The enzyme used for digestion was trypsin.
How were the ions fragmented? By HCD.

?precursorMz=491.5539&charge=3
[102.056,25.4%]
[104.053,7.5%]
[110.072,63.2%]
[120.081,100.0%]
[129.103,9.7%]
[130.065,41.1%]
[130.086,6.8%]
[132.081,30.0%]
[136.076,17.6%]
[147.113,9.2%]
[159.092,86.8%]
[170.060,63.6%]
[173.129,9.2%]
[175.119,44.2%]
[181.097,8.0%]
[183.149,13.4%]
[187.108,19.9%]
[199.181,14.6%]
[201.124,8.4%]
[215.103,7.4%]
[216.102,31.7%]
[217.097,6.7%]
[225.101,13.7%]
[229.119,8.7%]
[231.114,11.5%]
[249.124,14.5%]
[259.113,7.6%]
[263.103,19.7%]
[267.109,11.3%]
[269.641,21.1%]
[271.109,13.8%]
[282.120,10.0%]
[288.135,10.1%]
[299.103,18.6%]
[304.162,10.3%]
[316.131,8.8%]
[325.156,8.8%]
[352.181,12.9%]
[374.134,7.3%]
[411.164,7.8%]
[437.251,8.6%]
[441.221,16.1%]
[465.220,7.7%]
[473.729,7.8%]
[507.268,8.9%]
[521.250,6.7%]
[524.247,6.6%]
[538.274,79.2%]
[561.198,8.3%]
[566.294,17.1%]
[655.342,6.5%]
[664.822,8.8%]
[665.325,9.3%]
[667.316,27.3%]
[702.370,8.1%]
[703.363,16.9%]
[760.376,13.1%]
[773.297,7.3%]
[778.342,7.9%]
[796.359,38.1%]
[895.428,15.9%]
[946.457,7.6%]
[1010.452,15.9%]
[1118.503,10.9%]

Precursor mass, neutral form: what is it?
Evaluating 3 × (m/z − 1.00728) gives 1471.640 Da.

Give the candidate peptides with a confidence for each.
WEFDVEEPHER (99%)

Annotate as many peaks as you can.
y1 175.119
y2 304.162
y3 441.221
y4 538.274
y4^2 269.641
y5 667.316
y6 796.359
y7 895.428
y8 1010.452
b2 316.131
y4-NH3 521.250
y5-H2O^2 325.156
y6-H2O 778.342
a2 288.135
internal DV-CO 187.108
internal VE-CO 201.124
internal DV 215.103
internal VE 229.119
internal FD 263.103
internal HE 267.109
immonium E 102.056
immonium H 110.072
immonium F 120.081
immonium W 159.092
Probably co-isolated: ILGSHEPIGDWGHEYVR (4+, m/z 492.00): y3 437.251, y4 566.294, y6 760.376, y7 946.457, y9 1118.503